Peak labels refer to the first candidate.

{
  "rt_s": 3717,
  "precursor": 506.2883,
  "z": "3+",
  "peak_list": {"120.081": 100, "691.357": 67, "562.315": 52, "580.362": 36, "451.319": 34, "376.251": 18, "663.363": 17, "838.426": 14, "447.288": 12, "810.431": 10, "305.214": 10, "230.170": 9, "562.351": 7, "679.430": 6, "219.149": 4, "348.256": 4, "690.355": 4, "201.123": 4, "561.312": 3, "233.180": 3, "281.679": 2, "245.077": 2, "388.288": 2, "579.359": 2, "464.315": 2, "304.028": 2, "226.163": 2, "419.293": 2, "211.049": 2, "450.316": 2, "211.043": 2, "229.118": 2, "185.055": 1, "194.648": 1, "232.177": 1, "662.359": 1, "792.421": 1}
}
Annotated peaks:
| m/z | ion |
|---|---|
| 451.319 | y1 +K[TMTpro] |
| 226.163 | y1++ |
| 580.362 | y2 +E |
| 679.430 | y3 +V |
| 376.251 | b1 +[TMTpro]-A |
| 447.288 | b2 +A |
| 562.315 | b3 +D |
| 691.357 | b4 +E |
| 838.426 | b5 +F |
| 562.351 | y2-H2O |
| 281.679 | y2-H2O++ |
| 348.256 | a1 |
| 419.293 | a2 |
| 663.363 | a4 |
| 810.431 | a5 |
| 201.123 | int. VE-CO |
| 229.118 | int. VE |
| 245.077 | int. DE |
| 120.081 | imm F |
| 305.214 | whole tag |
What it could be:
1. [TMTpro]-AADEFVEK[TMTpro] (confidence 99%)
PTMs: a TMTpro tag on the N-terminus and a TMTpro tag on K8
Chemical formula: C56[13C]14H111N11[15N]4O21
Calculated mass: 1515.8430 Da
Explained intensity: 90%
Cleavages seen: 7 of 7
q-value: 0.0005
Taxon: Rattus norvegicus
Measured neutral mass: 1515.843 Da
Stretches of unproven order: none

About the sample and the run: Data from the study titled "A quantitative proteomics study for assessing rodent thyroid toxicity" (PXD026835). The specimen is from Rattus norvegicus. Sample details: strain: Wistar (RjHan:WI), male; material: liver; fraction: 2. The peptides come from proteins digested with trypsin. Instrument and fragmentation method: Q Exactive HF, HCD.